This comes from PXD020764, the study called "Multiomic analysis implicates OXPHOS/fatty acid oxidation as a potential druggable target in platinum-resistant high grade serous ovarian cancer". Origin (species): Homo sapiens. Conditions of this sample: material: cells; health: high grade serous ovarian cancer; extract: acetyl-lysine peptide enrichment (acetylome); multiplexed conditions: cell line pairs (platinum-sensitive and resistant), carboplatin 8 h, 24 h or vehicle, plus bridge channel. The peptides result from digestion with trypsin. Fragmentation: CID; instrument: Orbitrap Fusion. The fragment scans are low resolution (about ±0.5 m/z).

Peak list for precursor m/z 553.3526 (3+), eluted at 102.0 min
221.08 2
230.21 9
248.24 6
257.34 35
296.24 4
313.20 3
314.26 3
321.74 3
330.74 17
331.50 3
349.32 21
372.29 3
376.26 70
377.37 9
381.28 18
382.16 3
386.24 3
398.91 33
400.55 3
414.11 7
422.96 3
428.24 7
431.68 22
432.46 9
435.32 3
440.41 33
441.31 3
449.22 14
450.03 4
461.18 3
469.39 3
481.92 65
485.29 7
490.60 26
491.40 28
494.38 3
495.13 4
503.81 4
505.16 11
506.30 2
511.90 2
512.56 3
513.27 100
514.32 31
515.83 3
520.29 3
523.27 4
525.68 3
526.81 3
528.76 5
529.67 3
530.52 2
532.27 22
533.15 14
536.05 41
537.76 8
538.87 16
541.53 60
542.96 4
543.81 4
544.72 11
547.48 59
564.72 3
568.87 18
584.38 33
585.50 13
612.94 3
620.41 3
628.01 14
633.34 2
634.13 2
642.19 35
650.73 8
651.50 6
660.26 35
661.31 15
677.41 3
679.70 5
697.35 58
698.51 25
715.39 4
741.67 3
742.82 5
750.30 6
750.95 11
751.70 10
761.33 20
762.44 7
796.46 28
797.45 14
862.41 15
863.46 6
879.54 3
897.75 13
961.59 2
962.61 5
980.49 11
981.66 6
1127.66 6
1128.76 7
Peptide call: [TMT6plex]-ALAVLVTTFHK[TMT6plex] (firm)
Modified residues: a TMT 6/10/11-plex tag on the N-terminus and a TMT 6/10/11-plex tag on K11 | Precursor mass error: +1.6 ppm | Bonds covered: 9 of 10 | Taxon: Homo sapiens | Cleavage: one end was not made by the enzyme | Residues whose order the peaks leave open: A1-L2
Annotated peaks: 257.34 (y2 2+), 330.74 (y3 2+), 349.32 (b5 2+), 376.26 (y1), 377.37 (y1 M+1), 381.28 (y4 2+), 398.91 (b6 2+), 414.11 (b2), 431.68 (y5 2+), 440.41 (b7-H2O 2+), 449.22 (b7 2+), 485.29 (b3), 513.27 (y2), 514.32 (y2 M+1), 537.76 (y7 2+), 547.48 (p-H2O 3+), 584.38 (b4), 585.50 (b4 M+1), 642.19 (b10 2+ or y3-H2O), 660.26 (y3), 661.31 (y3 M+1), 697.35 (b5), 698.51 (b5 M+1), 761.33 (y4), 762.44 (y4 M+1), 796.46 (b6), 797.45 (b6 M+1), 862.41 (y5), 863.46 (y5 M+1), 897.75 (b7), 961.59 (y6), 980.49 (b8-H2O), 981.66 (b8-H2O M+1)